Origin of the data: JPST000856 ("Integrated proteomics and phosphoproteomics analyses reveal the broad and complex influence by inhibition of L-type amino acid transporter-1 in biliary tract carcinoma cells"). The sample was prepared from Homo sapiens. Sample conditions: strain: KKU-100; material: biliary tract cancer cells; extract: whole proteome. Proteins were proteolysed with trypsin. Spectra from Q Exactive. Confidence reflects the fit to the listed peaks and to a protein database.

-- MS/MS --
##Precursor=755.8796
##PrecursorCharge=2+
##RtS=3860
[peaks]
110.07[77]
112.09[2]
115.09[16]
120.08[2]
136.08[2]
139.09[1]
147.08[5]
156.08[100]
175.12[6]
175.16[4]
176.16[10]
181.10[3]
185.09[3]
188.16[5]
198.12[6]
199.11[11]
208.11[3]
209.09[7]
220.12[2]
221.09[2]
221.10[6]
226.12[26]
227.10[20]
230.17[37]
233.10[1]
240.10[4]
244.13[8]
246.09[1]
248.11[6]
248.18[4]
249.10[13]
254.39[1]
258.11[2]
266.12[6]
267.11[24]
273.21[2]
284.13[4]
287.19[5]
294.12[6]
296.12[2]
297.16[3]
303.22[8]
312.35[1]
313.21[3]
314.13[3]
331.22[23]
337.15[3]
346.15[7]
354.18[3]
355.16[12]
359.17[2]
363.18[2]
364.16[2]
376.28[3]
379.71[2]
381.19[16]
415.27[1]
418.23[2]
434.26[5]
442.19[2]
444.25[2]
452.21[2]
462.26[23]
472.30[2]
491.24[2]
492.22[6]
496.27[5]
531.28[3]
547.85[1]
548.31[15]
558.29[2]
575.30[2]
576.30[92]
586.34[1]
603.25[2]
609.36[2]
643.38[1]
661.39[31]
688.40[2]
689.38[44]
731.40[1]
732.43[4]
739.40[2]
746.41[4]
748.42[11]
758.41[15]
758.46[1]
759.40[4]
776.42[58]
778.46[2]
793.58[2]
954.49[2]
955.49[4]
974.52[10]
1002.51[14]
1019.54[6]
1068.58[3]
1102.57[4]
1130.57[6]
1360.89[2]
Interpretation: (tmt)-TMNISPEQPQH
How sure: 0.99
Chemical formula: C61[13C]4H104N17[15N]O21S
Calculated mass: 1509.7449 Da
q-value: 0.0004
Organism: Homo sapiens
Neutral mass: 1509.745 Da
Annotation: 156.08 -> y1, 576.30 -> b3, 110.07 -> immonium H, 776.42 -> b5, 689.38 -> b4, 230.17 -> tag ion, 661.39 -> a4, 226.12 -> internal-QP, 267.11 -> y2-NH3, 331.22 -> b1, 462.26 -> b2, 227.10 -> internal-PE, 381.19 -> y3, 548.31 -> a3, 758.41 -> b5-H2O, 1002.51 -> b7, 355.16 -> internal-PEQ, 748.42 -> a5, 199.11 -> internal-PE-CO, 974.52 -> a7, 303.22 -> a1, 209.09 -> internal-PE-H2O, 198.12 -> internal-QP-CO, 492.22 -> y4-NH3, 266.12 -> y2-H2O, 1130.57 -> b8, 434.26 -> a2, 759.40 -> b5-NH3, 240.10 -> internal-EQ-H2O, 284.13 -> y2, 1102.57 -> a8, 185.09 -> internal-SP, 354.18 -> internal-QPQ, 337.15 -> internal-PEQ-H2O, 314.13 -> internal-SPE, 444.25 -> b2-H2O, 452.21 -> internal-PEQP, 491.24 -> y4-H2O, 258.11 -> internal-EQ, 363.18 -> y3-H2O, 558.29 -> b3-H2O, 364.16 -> y3-NH3, 296.12 -> internal-SPE-H2O, 359.17 -> internal-MNI, 442.19 -> internal-SPEQ, 246.09 -> internal-MN